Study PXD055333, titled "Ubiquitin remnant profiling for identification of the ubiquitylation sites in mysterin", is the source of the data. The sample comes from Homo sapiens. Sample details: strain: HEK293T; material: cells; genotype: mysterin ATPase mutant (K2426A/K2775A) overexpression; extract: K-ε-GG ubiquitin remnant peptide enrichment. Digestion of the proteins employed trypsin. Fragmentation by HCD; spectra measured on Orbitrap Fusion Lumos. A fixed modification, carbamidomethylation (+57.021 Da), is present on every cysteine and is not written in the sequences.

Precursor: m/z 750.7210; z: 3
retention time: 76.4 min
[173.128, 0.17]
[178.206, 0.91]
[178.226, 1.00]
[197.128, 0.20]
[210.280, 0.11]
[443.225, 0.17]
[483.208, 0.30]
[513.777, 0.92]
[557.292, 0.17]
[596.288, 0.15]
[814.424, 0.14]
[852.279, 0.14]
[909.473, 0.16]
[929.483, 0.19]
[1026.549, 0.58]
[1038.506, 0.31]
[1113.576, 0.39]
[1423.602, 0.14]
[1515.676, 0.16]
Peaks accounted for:
929.483,y_6
1026.549,y_7
513.777,y_7++
1113.576,y_8
557.292,y_8++
483.208,b_4
596.288,b_5
909.473,b_8
1038.506,b_9
197.128,a_2
443.225,KGQE internal
Matches:
1. [Gln->pyro-Glu]-QIEELKGQEVSPK[GG]VYFMK (prob. 80%)
2. [Gln->pyro-Glu]-QIEELKGQEVSPKVYFMK[GG] (prob. 5%)
These differ only in where the modification sits.
From protein: Ubiquitin carboxyl-terminal hydrolase isozyme L1 (UCHL1, P09936)
Location: 66-83
Organism: Homo sapiens
Precursor neutral mass: 2249.141 Da